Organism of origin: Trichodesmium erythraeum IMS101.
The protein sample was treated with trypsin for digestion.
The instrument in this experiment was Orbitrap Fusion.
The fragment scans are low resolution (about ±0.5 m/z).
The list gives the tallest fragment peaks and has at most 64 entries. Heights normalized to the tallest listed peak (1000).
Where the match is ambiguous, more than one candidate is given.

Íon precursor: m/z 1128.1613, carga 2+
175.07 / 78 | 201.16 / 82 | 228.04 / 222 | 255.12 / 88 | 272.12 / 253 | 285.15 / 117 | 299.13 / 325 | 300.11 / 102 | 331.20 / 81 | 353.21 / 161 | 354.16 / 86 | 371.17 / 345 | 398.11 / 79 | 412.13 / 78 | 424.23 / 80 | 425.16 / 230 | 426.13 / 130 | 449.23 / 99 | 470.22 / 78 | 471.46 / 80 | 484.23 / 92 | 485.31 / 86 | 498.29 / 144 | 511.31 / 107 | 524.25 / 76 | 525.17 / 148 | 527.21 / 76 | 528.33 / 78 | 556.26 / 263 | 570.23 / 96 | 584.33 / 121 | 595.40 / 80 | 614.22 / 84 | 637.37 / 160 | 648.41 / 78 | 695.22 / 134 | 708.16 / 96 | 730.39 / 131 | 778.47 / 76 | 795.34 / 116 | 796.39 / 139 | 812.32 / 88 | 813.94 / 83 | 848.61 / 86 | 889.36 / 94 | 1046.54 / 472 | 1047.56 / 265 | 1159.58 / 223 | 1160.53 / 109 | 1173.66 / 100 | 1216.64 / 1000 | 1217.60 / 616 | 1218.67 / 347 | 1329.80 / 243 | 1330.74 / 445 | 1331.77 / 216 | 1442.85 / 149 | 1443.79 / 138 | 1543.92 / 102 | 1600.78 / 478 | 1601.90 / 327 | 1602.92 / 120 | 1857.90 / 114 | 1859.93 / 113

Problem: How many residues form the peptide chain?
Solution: 23 amino acid residues.

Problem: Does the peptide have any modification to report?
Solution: No, there is none to report.

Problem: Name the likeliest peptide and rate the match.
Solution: {"LNAVSGIGTLIGLGTTGFLVVPR": "99%"}

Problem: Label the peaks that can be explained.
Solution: 175.07 (y1), 272.12 (y2), 371.17 (y3), 470.22 (y4), 730.39 (y6), 1046.54 (y10), 1159.58 (y11), 1216.64 (y12), 1329.80 (y13), 1442.85 (y14), 1543.92 (y15), 1600.78 (y16), 1857.90 (y19), 228.04 (b2), 299.13 (b3), 398.11 (b4), 255.12 (y2-NH3), 353.21 (y3-H2O), 848.61 (y17-H2O++), 524.25 (b6-H2O), 525.17 (b6-NH3), 637.37 (b7-H2O), 695.22 (b8-NH3), 795.34 (b9-H2O), 796.39 (b9-NH3), 1047.56 (y10 13C), 1160.53 (y11 13C), 1217.60 (y12 13C), 1443.79 (y14 13C), 1601.90 (y16 13C)

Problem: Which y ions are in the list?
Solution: y1, y2, y3, y4, y6, y10, y11, y12, y13, y14, y15, y16 and y19.

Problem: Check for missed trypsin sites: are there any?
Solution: No.